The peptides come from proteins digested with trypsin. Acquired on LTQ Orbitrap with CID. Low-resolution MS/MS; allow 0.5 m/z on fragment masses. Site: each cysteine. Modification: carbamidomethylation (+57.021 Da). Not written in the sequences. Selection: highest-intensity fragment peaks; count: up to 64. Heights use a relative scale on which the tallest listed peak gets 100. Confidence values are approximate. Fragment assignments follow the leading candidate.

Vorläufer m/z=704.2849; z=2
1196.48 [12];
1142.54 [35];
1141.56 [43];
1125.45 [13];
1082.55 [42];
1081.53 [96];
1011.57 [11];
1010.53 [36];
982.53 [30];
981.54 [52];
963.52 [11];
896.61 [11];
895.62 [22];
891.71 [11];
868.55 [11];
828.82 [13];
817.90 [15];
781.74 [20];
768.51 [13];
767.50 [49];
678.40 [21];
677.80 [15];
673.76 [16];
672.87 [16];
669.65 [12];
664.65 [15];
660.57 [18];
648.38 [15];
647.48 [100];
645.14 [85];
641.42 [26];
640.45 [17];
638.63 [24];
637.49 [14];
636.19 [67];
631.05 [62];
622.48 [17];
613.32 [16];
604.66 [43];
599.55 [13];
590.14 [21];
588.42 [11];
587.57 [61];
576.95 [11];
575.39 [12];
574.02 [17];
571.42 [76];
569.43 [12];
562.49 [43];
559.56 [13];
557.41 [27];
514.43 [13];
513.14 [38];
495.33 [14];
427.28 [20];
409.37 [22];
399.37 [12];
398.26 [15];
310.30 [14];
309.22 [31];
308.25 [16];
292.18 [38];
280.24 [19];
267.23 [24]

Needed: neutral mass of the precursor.
Take the m/z, subtract 1.00728, multiply what remains by 2, and you get 1406.555 Da.

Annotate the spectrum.
mz,ion
267.23,y2
309.22,b3-H2O
398.26,b4
427.28,y3
495.33,b5-H2O
513.14,b5
571.42,b10^2+
613.32,y4
641.42,b6
647.48,y11^2+
767.50,y6
768.51,y6 isotope
895.62,y7
896.61,y7 isotope
963.52,b9-H2O
981.54,b9
982.53,b9 isotope
1010.53,y8
1011.57,y8 isotope
1081.53,y9
1082.55,y9 isotope
1141.56,b10
1142.54,b10 isotope
1196.48,y10

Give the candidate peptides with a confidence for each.
NPDADKGPWCFT
Assignment confidence: 98%
Alternative assignments: none

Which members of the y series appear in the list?
y2, y3, y4, y6, y7, y8, y9, y10 and y11.

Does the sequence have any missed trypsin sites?
1 missed, following K6.

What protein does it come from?
Plasminogen (PLG, P00747), residues 428 to 439.